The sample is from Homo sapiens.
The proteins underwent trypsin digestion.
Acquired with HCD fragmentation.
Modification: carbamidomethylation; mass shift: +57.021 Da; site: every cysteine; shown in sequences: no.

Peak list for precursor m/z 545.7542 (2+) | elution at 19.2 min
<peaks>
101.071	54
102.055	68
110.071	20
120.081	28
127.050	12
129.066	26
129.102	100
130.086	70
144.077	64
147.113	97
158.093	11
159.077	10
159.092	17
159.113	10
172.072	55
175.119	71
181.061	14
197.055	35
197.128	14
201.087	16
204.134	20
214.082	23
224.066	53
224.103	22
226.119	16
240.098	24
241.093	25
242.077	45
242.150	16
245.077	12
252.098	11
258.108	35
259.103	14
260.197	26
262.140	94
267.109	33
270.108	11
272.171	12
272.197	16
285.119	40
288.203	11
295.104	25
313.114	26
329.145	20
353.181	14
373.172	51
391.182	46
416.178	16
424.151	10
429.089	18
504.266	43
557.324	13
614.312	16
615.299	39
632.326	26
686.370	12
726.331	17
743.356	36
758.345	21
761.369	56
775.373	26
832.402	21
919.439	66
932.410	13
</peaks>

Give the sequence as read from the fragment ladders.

The precursor has m/z 545.7542 and charge 2+, which gives a neutral mass of 1089.494 Da.

The y ladder begins at 19.018 (water plus a proton) and is read from the C-terminus:
y1 147.113: +128.095 = K
y2 262.140: +115.027 = D
y3 391.182: +129.042 = E
y4 504.266: +113.084 = L/I
y5 632.326: +128.060 = Q
y6 761.369: +129.043 = E
y7 832.402: +71.033 = A
y8 919.439: +87.037 = S
From the final y ion to the full peptide (MH+): 171.06 = a gap that may be G + N (this step gives no order)

Here is the b series, read from the N-terminus and starting from a proton (1.007):
b ion 172.072: +171.065 = a gap that may be G + N (this step gives no order)
b ion 259.103: +87.031 = S

From these steps alone: <gap 171.065>SAEQLEDK. Each L may be isoleucine.

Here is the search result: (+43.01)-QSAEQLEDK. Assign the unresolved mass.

The gap of 171.065 is (+43.01)-Q, calculated 171.064.
Calculated mass 1089.494 Da; observed 1089.494 Da.

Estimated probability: 0.99
Fragment assignments:
ion	m/z
y1	147.113
y2	262.140
y3	391.182
y4	504.266
y5	632.326
y6	761.369
y7	832.402
y8	919.439
b1	172.072
b2	259.103
y1-H2O	129.102
y1-NH3	130.086
y3-H2O	373.172
y5-H2O	614.312
y5-NH3	615.299
y6-H2O	743.356
b2-H2O	241.093
b2-NH3	242.077
b3-NH3	313.114
a1	144.077
internal SA	159.077
internal AE	201.087
internal EQ-H2O	240.098
internal QL	242.150
internal ED	245.077
internal EQ	258.108
internal AEQ	329.145
internal SAEQ	416.178
imm Q	101.071
imm E	102.055